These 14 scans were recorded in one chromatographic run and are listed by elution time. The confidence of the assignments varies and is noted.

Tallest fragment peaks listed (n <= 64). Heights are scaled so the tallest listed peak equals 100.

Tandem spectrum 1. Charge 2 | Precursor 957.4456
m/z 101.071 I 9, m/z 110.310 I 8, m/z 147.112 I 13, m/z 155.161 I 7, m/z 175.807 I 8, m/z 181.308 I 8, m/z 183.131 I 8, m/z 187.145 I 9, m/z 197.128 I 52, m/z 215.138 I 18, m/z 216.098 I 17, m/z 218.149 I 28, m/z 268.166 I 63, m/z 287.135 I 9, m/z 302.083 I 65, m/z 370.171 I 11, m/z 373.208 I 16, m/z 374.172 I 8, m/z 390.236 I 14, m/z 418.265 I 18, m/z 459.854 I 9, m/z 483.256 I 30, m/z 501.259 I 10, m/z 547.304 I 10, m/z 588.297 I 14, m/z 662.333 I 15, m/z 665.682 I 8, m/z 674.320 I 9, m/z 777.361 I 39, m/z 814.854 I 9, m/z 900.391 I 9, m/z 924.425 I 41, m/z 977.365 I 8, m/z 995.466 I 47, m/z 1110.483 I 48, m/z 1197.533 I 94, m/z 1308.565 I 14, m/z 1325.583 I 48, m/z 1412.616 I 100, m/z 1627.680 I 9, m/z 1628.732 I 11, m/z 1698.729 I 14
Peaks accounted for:
147.11 → y1 +K
218.15 → y2 +A
418.27 → y4 +SL
547.30 → y5 +E
662.33 → y6 +D
777.36 → y7 +D
924.43 → y8 +F
995.47 → y9 +A
1110.48 → y10 +D
1197.53 → y11 +S
1325.58 → y12 +Q
1412.62 → y13 +S
1627.68 → y15 +SQ
1698.73 → y16 +A
900.39 → y17++ +T
215.14 → b2 +LT
373.21 → b4 +AS
501.26 → b5 +Q
588.30 → b6 +S
1308.57 → y12-NH3
197.13 → b2-H2O
268.17 → b3-H2O
483.26 → b5-H2O
187.15 → a2
216.10 → int(SQ)
287.14 → int(ASQ)
101.07 → imm Q
Best match: LTASQSQSDAFDDESLAK picked at isotope +1
Reliability: 0.99
Alternative assignments: none found
Precursor neutral mass: 1912.877 Da (M+1 peak) | Order not fixed by the main ion series: S15-L16

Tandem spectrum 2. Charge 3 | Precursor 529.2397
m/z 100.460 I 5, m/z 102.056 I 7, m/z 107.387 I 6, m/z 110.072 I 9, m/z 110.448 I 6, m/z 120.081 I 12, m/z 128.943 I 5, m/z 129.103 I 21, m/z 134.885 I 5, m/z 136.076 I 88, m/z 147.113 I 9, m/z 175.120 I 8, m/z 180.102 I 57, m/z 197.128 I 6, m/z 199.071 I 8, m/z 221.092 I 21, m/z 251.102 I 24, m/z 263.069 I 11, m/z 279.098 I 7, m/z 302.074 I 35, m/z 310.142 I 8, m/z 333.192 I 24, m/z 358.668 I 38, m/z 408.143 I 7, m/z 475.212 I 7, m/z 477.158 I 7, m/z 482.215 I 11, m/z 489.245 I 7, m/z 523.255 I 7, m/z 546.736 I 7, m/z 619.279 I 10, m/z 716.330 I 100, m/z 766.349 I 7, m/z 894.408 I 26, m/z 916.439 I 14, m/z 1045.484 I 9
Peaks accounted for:
175.12 → y1 +R
482.22 → y3 +FC[Carbamidomethyl]
619.28 → y4 +H
310.14 → y4++
716.33 → y5 +P
358.67 → y5++
916.44 → y7 +SL
1045.48 → y8 +E
523.26 → y8++
197.13 → b2-CH4SO
251.10 → int(DY-CO)
263.07 → int(M[Oxidation]D)
279.10 → int(DY)
408.14 → int(DYE)
102.06 → imm E
110.07 → imm H
120.08 → imm F
136.08 → imm Y
Best match: IM[Oxidation]DYESLPHFC[Carbamidomethyl]R picked at isotope +2
Reliability: 0.99
Alternative assignments: none found
Precursor neutral mass: 1584.697 Da (M+2 peak) | Order not fixed by the main ion series: I1-Y4, S6-L7, F10-C11

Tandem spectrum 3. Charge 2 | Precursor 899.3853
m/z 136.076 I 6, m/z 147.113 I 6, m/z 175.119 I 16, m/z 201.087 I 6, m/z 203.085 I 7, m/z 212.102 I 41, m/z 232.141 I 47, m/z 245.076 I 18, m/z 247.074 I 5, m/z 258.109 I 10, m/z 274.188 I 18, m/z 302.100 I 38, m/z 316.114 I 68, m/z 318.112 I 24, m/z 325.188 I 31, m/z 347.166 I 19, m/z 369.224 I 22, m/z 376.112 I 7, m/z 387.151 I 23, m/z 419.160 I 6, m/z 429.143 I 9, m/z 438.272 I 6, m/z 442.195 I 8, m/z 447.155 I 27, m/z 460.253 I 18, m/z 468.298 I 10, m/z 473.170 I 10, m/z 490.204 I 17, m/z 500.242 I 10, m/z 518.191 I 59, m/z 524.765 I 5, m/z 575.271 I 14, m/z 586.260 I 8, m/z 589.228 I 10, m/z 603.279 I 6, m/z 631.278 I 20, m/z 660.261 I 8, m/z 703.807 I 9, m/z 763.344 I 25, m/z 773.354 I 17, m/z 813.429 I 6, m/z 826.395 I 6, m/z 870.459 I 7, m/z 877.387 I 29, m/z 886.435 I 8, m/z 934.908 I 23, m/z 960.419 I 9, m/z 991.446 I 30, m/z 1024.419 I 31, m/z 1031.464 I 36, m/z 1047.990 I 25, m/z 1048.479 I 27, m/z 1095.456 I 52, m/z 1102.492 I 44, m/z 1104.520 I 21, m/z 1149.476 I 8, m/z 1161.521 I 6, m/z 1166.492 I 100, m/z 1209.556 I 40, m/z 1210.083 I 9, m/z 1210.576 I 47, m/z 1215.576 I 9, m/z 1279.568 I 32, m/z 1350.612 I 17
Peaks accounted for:
175.12 → y1 +R
232.14 → y2 +G
347.17 → y3 +D
460.25 → y4 +L
575.27 → y5 +D
763.34 → y7 +GM
877.39 → y8 +N
1024.42 → y9 +M[Oxidation]
1095.46 → y10 +A
1166.49 → y11 +A
1279.57 → y12 +I
1350.61 → y13 +A
203.09 → b2 +AM
318.11 → b3 +D
447.16 → b4 +E
518.19 → b5 +A
631.28 → b6 +I
773.35 → b8 +AA
960.42 → y9-CH4SO
1031.46 → y10-CH4SO
1102.49 → y11-CH4SO
1149.48 → y11-NH3
1215.58 → y12-CH4SO
429.14 → b4-H2O
419.16 → a4
603.28 → a6
201.09 → int(EA)
245.08 → int(DE)
247.07 → int(MD)
316.11 → int(DEA)
Best match: AMDEAIAAM[Oxidation]NGMDLDGR picked at isotope +1
Reliability: 0.99
Alternative assignments: none found
Precursor neutral mass: 1796.756 Da (M+1 peak) | Order not fixed by the main ion series: A1-M2, G11-M12

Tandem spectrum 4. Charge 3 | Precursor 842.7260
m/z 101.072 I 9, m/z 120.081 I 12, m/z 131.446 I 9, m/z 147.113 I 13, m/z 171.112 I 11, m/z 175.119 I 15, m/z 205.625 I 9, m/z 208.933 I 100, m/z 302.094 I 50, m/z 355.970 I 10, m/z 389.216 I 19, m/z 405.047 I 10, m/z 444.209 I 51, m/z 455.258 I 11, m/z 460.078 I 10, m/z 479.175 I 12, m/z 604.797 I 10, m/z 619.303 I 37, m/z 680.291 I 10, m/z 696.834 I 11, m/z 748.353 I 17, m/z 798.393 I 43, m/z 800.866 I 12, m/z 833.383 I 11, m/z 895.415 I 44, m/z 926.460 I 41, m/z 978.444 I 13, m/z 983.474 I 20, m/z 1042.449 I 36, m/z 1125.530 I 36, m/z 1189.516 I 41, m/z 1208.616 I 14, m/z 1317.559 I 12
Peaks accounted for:
175.12 → y1 +R
389.22 → y3 +VD
619.30 → y5 +TE
748.35 → y6 +E
895.42 → y7 +F
1042.45 → y8 +M[Oxidation]
1189.52 → y9 +F
1317.56 → y10 +Q
444.21 → b4
798.39 → b8
926.46 → b9 +Q
983.47 → b10 +G
604.80 → b12++ +PQ
978.44 → y8-CH4SO
171.11 → int(GI)
120.08 → imm F
Best match: KEADPSGIQGPQQFM[Oxidation]FETEVDR picked at isotope +1
Reliability: 0.99
Alternative assignments: none found
Precursor neutral mass: 2525.156 Da (M+1 peak) | Order not fixed by the main ion series: K1-D4, P5-I8, P11-Q12, T18-E19, V20-D21

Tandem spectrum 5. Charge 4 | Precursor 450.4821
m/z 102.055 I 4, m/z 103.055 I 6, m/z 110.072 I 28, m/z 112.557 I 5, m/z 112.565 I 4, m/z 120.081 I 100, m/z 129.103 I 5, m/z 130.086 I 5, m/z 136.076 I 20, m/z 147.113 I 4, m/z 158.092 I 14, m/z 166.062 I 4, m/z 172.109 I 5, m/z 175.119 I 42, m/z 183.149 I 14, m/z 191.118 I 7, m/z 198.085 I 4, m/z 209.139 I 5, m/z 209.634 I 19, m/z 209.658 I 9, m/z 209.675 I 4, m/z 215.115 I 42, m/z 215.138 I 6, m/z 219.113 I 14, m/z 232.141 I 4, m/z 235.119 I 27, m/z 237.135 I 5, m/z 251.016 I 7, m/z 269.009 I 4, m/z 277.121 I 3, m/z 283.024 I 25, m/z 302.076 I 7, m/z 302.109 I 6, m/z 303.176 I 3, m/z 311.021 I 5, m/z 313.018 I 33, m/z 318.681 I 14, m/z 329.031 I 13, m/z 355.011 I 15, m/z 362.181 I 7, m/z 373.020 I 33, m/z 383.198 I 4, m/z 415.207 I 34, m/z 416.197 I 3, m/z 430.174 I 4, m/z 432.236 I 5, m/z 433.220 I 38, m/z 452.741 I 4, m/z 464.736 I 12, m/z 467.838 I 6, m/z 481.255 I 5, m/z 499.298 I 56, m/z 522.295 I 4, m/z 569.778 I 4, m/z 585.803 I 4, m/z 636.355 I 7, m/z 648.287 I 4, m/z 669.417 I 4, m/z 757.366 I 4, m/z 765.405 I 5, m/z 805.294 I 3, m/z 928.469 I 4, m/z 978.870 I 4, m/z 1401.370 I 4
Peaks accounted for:
175.12 → y1 +R
303.18 → y2 +Q
499.30 → y4 +PV
636.36 → y5 +H
318.68 → y5++
765.41 → y6 +E
383.20 → y6++
928.47 → y7 +Y
464.74 → y7++
585.80 → y9++ +EI
481.26 → b4
757.37 → b6 +FE
158.09 → y1-NH3
209.14 → int(HV-CO)
235.12 → int(PH)
237.14 → int(HV)
430.17 → int(YEH)
102.06 → imm E
110.07 → imm H
120.08 → imm F
136.08 → imm Y
Best match: FPHVFEIYEHPVQR picked at isotope +1
Reliability: 0.99
Alternative assignments: none found
Precursor neutral mass: 1797.899 Da (M+1 peak) | Order not fixed by the main ion series: F1-V4, P11-V12

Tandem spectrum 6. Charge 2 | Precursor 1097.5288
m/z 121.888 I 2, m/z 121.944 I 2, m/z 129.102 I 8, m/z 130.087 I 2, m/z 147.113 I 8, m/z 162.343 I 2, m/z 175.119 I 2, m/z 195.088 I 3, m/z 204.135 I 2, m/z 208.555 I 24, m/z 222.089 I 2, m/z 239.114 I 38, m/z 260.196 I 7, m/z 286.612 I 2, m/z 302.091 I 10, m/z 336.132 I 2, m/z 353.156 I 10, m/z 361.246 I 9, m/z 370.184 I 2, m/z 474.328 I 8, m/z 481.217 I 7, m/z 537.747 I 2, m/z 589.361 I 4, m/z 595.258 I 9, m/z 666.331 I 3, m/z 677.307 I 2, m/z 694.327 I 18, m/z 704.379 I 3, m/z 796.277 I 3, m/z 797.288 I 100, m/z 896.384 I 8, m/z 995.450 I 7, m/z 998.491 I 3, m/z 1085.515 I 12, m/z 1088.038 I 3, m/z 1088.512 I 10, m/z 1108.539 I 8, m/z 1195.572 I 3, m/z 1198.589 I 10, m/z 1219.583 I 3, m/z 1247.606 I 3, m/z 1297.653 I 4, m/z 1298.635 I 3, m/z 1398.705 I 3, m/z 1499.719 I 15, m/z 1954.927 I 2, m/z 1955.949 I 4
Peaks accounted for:
147.11 → y1 +K
260.20 → y2 +I
361.25 → y3 +T
474.33 → y4 +I
589.36 → y5 +D
704.38 → y6 +D
998.49 → y8 +MY
1085.52 → y9 +S
1198.59 → y10 +L
1297.65 → y11 +V
1499.72 → y13 +SD
1954.93 → y17
239.11 → b2 +TH
353.16 → b3 +N
481.22 → b4 +Q
595.26 → b5 +N
694.33 → b6 +V
896.38 → b8 +SD
995.45 → b9 +V
1108.54 → b10 +L
1195.57 → b11 +S
129.10 → y1-H2O
130.09 → y1-NH3
336.13 → b3-NH3
677.31 → b6-NH3
666.33 → a6
1088.04 → precursor-H2O++
1088.51 → precursor-NH3++
Best match: THNQNVSDVLSMYDDITIK picked at isotope +1
Reliability: 0.99
Alternative assignments: none found
Precursor neutral mass: 2193.043 Da (M+1 peak) | Order not fixed by the main ion series: T1-H2, S7-D8, M12-Y13

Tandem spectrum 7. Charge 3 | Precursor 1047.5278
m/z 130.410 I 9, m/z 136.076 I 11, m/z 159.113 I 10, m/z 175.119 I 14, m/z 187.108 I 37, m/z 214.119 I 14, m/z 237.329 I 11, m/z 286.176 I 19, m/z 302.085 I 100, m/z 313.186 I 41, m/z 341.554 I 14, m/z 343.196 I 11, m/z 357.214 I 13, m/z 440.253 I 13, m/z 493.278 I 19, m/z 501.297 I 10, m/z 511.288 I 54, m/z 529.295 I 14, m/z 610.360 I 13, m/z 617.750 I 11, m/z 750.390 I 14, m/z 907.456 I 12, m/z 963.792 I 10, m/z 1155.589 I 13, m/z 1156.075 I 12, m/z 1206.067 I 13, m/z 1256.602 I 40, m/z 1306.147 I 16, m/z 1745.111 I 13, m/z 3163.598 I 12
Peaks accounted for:
175.12 → y1 +R
750.39 → y6
1206.07 → y22++
1256.60 → y23++ +T
1306.15 → y24++ +V
187.11 → b2 +SV
286.18 → b3 +V
357.21 → b4 +A
529.30 → b6 +TA
440.25 → b5-H2O
511.29 → b6-H2O
610.36 → b7-H2O
159.11 → a2
343.20 → int(VATA)
Best match: SVVATAVTTDTSGIEVDTVTEAELKENGFR picked at isotope +1
Reliability: 0.90
Alternative assignments: none found
Precursor neutral mass: 3139.562 Da (M+1 peak) | Order not fixed by the main ion series: S1-V2, T5-A6, T9-L24, K25-F29

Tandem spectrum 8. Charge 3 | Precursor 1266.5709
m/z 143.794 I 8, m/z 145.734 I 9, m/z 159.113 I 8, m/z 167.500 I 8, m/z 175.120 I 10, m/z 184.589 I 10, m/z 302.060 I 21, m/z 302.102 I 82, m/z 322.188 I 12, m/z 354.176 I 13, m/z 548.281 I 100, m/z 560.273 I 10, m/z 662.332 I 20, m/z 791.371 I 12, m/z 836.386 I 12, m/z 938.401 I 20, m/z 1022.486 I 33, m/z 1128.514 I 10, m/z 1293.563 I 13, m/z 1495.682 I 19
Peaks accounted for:
175.12 → y1 +R
322.19 → y2 +F
548.28 → y4 +PE
662.33 → y5 +N
791.37 → y6 +E
938.40 → y7 +M[Oxidation]
1022.49 → b11
560.27 → b12++ +P
1495.68 → b15 +NFD
159.11 → a2
354.18 → int(PQQ)
Best match: SVPTGSHEGGLPNFDPQQYMQTMQQVM[Oxidation]ENPEFR picked at isotope +2
Reliability: 0.70
Alternative assignments: SVPTGSHEGGLPNFDPQQYMQTM[Oxidation]QQVMENPEFR picked at isotope +2 - 0.05; SVPTGSHEGGLPNFDPQQYM[Oxidation]QTMQQVMENPEFR picked at isotope +2 - 0.05; something else - 0.20
Same sequence; the site is what is uncertain.
Precursor neutral mass: 3796.691 Da (M+2 peak)

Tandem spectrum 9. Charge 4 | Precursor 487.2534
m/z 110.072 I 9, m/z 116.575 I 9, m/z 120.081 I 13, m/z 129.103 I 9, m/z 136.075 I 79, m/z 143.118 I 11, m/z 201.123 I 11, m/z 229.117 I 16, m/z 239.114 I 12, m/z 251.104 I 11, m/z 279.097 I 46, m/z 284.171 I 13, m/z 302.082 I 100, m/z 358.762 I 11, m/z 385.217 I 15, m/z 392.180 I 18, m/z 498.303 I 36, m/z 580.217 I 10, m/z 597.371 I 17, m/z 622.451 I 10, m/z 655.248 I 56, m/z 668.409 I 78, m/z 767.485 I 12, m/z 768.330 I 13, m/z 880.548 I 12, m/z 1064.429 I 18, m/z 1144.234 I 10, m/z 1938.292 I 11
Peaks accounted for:
284.17 → y2 +HK
385.22 → y3 +T
498.30 → y4 +L
597.37 → y5 +V
668.41 → y6 +A
767.49 → y7 +V
880.55 → y8 +L
1064.43 → b9
129.10 → y1-H2O
655.25 → b6-H2O
768.33 → b7-H2O
201.12 → int(DL-CO)
229.12 → int(DL)
239.11 → int(TH)
251.10 → int(YD-CO)
279.10 → int(YD)
392.18 → int(IYD)
110.07 → imm H
136.08 → imm Y
Best match: ETHM[Oxidation]TGIYDLVAVLTHK picked at isotope +2
Reliability: 0.90
Alternative assignments: none found
Precursor neutral mass: 1944.984 Da (M+2 peak) | Order not fixed by the main ion series: E1-D9, H16-K17

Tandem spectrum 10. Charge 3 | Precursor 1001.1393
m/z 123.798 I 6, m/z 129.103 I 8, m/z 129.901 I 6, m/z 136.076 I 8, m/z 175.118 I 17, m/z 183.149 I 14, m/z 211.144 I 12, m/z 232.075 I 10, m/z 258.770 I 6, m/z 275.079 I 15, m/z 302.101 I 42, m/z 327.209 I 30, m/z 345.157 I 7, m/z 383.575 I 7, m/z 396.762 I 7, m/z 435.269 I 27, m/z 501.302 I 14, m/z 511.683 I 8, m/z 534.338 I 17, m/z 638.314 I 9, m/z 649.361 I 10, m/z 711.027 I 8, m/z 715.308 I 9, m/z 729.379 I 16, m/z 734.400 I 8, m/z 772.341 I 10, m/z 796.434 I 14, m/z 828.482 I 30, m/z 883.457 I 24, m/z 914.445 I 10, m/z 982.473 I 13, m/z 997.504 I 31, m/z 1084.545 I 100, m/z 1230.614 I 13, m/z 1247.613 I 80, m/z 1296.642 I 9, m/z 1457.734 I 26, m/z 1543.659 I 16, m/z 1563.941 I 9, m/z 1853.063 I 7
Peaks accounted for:
175.12 → y1 +R
435.27 → y3 +FI
534.34 → y4 +V
649.36 → y5 +D
796.43 → y6 +F
883.46 → y7 +S
997.50 → y8 +N
1084.55 → y9 +S
1247.61 → y10 +Y
1457.73 → y12 +PL
729.38 → y12++
327.21 → b3 +AVR
734.40 → b6 +PFY
982.47 → b8 +TM[Oxidation]
715.31 → b12++
1543.66 → b13 +N
772.34 → b13++
183.15 → int(PL-CO)
211.14 → int(PL)
232.08 → int(C[Carbamidomethyl]A)
136.08 → imm Y
Best match: AVRPFYTM[Oxidation]TC[Carbamidomethyl]ADNPLYSNSFDVFIR picked at isotope +1
Reliability: 0.99
Alternative assignments: none found
Precursor neutral mass: 3000.396 Da (M+1 peak) | Order not fixed by the main ion series: A1-R3, P4-Y6, T7-M8, T9-D12, P14-L15, F23-I24

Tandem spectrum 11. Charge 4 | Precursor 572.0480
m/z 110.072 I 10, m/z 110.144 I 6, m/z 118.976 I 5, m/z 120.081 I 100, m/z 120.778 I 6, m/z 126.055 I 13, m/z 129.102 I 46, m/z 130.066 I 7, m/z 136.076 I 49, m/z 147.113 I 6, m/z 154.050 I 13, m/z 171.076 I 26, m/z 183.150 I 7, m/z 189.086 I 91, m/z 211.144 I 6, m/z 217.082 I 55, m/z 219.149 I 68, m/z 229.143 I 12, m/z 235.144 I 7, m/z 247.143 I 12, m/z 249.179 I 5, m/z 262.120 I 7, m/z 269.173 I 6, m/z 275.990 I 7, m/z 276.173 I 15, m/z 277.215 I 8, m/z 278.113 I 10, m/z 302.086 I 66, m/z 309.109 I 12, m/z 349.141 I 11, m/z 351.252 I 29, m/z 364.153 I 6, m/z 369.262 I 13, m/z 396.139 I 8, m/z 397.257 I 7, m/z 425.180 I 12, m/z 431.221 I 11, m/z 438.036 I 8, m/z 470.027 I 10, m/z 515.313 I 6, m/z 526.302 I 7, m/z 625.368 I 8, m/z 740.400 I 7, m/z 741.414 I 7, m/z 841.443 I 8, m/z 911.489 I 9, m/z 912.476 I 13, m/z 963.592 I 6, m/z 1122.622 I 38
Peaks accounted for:
147.11 → y1 +K
397.26 → y3 +HL
526.30 → y4 +E
625.37 → y5 +V
740.40 → y6 +D
841.44 → y7 +T
912.48 → y8 +A
1122.62 → y10 +PI
911.49 → y15++
217.08 → b2 +SE
364.15 → b3 +F
129.10 → y1-H2O
189.09 → a2
183.15 → int(PI-CO)
211.14 → int(PI)
219.15 → int(FV-CO)
247.14 → int(FV)
262.12 → int(NF)
276.17 → int(FK)
278.11 → int(YN)
425.18 → int(YNF)
110.07 → imm H
120.08 → imm F
136.08 → imm Y
Best match: SEFVYNFFKPIATDVEHLK picked at isotope +1
Reliability: 0.99
Alternative assignments: none found
Precursor neutral mass: 2284.163 Da (M+1 peak) | Order not fixed by the main ion series: S1-E2, Y5-K9, P10-I11, H17-L18

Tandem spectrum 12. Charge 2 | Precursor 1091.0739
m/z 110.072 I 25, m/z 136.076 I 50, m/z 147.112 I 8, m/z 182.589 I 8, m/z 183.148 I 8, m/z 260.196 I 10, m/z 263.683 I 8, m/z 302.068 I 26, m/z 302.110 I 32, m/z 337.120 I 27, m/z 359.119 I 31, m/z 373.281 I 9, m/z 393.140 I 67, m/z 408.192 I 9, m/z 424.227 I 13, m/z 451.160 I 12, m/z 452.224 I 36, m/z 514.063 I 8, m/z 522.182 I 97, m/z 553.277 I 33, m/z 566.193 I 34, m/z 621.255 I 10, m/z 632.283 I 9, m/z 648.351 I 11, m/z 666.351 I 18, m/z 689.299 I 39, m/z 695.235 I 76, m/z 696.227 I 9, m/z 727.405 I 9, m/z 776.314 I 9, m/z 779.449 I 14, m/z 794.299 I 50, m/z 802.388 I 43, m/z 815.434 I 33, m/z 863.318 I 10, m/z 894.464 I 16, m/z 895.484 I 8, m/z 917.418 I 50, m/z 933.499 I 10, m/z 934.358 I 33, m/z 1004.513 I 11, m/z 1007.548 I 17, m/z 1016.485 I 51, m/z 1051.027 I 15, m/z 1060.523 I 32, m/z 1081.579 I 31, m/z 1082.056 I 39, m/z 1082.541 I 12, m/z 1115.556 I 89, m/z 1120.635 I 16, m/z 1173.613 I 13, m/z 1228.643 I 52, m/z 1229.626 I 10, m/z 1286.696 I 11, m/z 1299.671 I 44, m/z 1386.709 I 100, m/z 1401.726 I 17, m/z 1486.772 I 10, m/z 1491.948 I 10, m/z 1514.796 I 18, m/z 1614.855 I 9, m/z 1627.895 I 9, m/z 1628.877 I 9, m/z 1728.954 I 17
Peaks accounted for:
147.11 → y1 +K
260.20 → y2 +I
373.28 → y3 +L
1060.52 → y9
1173.61 → y10 +L
1286.70 → y11 +L
1401.73 → y12 +D
1514.80 → y13 +L
1627.90 → y14 +L
1728.95 → y15 +T
933.50 → y16++ +H
452.22 → b4
553.28 → b5 +T
666.35 → b6 +L
779.45 → b7 +L
894.46 → b8 +D
1007.55 → b9 +L
1120.64 → b10 +L
727.41 → y6-H2O
648.35 → b6-H2O
424.23 → a4
1081.58 → precursor-H2O++
1082.06 → precursor-NH3++
110.07 → imm H
Best match: SNIHTLLDLLNNSQEDLIK picked at isotope +1
Reliability: 0.90
Alternative assignments: none found
Precursor neutral mass: 2180.133 Da (M+1 peak) | Order not fixed by the main ion series: S1-I3, N11-D16

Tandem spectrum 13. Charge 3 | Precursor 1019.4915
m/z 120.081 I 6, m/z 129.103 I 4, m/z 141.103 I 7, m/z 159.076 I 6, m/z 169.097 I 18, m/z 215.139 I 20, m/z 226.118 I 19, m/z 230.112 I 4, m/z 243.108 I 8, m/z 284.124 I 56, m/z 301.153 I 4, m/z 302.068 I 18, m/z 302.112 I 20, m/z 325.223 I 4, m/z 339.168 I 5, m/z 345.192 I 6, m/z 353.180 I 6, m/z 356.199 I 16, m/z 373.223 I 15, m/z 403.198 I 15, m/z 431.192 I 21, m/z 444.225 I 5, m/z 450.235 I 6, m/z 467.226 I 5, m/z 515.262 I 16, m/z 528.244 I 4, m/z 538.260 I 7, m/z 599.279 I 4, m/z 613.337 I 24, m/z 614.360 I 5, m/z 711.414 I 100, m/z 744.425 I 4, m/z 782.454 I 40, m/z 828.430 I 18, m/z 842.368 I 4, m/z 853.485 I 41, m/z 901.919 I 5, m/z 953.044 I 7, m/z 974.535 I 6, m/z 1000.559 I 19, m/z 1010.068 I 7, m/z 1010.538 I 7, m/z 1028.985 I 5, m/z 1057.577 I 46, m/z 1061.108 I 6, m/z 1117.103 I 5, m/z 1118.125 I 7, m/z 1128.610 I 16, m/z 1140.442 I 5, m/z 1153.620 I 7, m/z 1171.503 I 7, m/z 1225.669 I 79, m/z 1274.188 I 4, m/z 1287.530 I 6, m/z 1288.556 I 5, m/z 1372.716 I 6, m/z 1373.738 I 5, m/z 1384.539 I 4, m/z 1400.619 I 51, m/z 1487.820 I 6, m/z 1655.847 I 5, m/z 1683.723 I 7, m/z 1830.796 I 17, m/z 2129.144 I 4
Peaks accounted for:
373.22 → y3 +PTR
614.36 → y6 +AGL
711.41 → y7 +P
782.45 → y8 +A
853.49 → y9 +A
1000.56 → y10 +F
1057.58 → y11 +G
1128.61 → y12 +A
1225.67 → y13 +P
613.34 → y13++
1372.72 → y14 +F
1655.85 → y17 +PAD
828.43 → y17++
159.08 → b2 +SA
230.11 → b3 +A
1287.53 → b12
1400.62 → b13 +L
1683.72 → b16 +PAD
842.37 → b16++
1830.80 → b17 +F
356.20 → y3-NH3
141.10 → int(PA-CO)
169.10 → int(PA)
226.12 → int(PAG)
284.12 → int(PAD)
431.19 → int(PADF)
444.23 → int(PAGFA)
515.26 → int(PAGFAA)
528.24 → int(PADFP)
599.28 → int(PADFPA)
120.08 → imm F
Best match: SAAGSDDVWNHFLPADFPAGFAAPAGLPTR picked at isotope +1
Reliability: 0.90
Alternative assignments: none found
Precursor neutral mass: 3055.453 Da (M+1 peak) | Order not fixed by the main ion series: S1-A2, G4-F12, P14-D16, A25-L27, P28-R30

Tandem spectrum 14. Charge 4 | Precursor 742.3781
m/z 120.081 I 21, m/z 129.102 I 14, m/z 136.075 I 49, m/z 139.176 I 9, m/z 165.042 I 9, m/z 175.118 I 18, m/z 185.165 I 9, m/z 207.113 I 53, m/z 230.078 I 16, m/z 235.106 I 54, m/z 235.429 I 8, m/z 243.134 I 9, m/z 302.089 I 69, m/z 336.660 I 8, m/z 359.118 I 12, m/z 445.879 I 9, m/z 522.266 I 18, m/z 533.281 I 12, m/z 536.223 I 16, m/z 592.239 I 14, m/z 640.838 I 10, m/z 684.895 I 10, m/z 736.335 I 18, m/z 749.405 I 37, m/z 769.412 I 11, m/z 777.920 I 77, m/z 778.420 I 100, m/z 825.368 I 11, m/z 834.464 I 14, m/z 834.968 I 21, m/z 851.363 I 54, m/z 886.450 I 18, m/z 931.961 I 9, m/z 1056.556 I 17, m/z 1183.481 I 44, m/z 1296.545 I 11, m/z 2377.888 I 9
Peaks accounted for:
175.12 → y1 +R
522.27 → y4 +SPY
886.45 → y7 +HNI
1056.56 → y9 +GI
777.92 → y14++
834.46 → y15++ +L
825.37 → b6
1183.48 → b9 +END
592.24 → b9++
1296.55 → b10 +L
640.84 → y11-NH3++
769.41 → y14-NH3++
359.12 → int(END)
136.08 → imm Y
778.42 → y14++ M+1
834.97 → y15++ M+1
Best match: KMYEC[Carbamidomethyl]IENDLLGSLQLGIHNISPYR picked at isotope +3
Reliability: 0.90
Alternative assignments: none found
Precursor neutral mass: 2965.483 Da (M+3 peak) | Order not fixed by the main ion series: K1-I6, E7-D9, G12-L16, G17-I18, H19-I21, S22-Y24

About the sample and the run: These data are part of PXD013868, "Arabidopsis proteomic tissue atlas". Sample origin: Arabidopsis thaliana. Sample details: strain: Columbia-0; genotype: wild type. Digestion was done with trypsin. Acquisition: HCD on Q Exactive HF.